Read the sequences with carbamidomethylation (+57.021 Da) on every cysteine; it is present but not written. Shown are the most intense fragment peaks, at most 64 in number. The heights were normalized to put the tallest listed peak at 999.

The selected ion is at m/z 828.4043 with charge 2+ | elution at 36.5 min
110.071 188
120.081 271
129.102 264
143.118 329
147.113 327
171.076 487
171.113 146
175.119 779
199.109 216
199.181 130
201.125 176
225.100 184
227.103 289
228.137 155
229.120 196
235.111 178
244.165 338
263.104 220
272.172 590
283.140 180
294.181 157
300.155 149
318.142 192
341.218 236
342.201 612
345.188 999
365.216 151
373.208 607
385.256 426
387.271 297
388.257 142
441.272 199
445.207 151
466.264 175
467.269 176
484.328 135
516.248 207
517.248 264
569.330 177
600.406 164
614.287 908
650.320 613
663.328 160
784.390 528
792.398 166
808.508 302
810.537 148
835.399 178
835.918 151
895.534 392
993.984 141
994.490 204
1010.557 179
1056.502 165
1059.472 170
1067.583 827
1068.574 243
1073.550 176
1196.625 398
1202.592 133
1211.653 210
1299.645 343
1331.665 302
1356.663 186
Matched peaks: 175.119 [y1], 272.172 [y2], 385.256 [y3], 484.328 [y4], 808.508 [y8], 895.534 [y9], 1010.557 [y10], 1067.583 [y11], 1196.625 [y12], 1356.663 [y13], 229.120 [b2], 300.155 [b3], 201.125 [a2]
Candidate: LDACEGDSGGPLVIPR, confident
Theoretical neutral mass: 1654.7985 Da
Precursor error: -2.7 ppm
Source protein: Transmembrane protease serine (LOC518437, E1BJM8)
Taxon: Bos taurus
Measured neutral mass: 1654.794 Da
Order taken from the database: L1-D2, G9-L12

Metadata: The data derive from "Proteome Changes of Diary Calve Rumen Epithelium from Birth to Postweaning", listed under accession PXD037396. Sample source (organism): Bos taurus. Experimental condition: strain: Holstein; material: rumen epithelium. Digest: trypsin. Peptides were fragmented with HCD and the spectra were recorded on Q Exactive HF.